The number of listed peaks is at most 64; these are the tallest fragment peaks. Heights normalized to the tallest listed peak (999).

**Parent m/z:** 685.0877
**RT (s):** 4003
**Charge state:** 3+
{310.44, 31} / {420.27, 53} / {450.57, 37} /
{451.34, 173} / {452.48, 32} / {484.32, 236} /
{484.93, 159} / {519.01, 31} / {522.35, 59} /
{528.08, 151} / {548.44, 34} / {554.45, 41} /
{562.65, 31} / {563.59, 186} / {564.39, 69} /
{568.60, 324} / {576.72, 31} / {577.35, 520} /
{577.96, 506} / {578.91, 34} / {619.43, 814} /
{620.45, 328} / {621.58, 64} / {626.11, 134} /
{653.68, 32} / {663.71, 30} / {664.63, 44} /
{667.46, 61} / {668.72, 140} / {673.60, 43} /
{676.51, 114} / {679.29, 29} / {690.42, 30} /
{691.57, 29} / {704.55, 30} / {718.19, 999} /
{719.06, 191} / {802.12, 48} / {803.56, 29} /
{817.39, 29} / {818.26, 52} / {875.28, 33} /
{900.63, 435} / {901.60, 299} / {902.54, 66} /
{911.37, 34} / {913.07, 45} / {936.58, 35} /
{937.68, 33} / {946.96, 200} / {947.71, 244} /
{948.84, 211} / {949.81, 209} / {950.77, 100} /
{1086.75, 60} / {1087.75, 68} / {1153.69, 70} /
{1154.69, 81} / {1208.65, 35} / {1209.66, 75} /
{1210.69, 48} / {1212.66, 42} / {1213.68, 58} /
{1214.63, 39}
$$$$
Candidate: [+304.2071]-N[+0.9840]K[+304.2071]DSVPLAPAK[+304.2071]
Chance of being right: 99%
Modifications: a TMTpro tag on the N-terminus, deamidation on N1, a TMTpro tag on K2 and a TMTpro tag on K11
Chemical formula: C74[13C]21H160N16[15N]6O26
Calculated monoisotopic mass: 2052.2401 Da
Intensity explained: 56%
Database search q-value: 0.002
Protein match: Microtubule-associated protein 6 (Map6, Q63560)
Residues: 723-733
Measured neutral mass: 2052.241 Da
Residues the ladder does not order: K2-D3
Fragment ions:
b1 420.27
y1 451.34
y1 13C 452.48
b3^2 484.32
y2 522.35
b4^2 528.08
b5-18^2 568.60
b5^2 577.35
y3 619.43
y3 13C 620.45
b6^2 626.11
y4 690.42
b8^2 718.19
b10^2 802.12
y5 803.56
y6 900.63
y6 13C 901.60
y8 1086.75
b5 1153.69

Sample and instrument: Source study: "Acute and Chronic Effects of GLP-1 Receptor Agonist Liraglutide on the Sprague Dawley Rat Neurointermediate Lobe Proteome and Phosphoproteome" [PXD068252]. Sample organism: Rattus norvegicus. The sample: material: neurointermediate lobe of pituitary; strain: Sprague Dawley; fraction: 10. Proteins were subjected to digestion with trypsin. How were the spectra acquired? On Orbitrap Fusion Lumos, using CID. Fragments were measured at unit resolution, so match them within 0.5 m/z.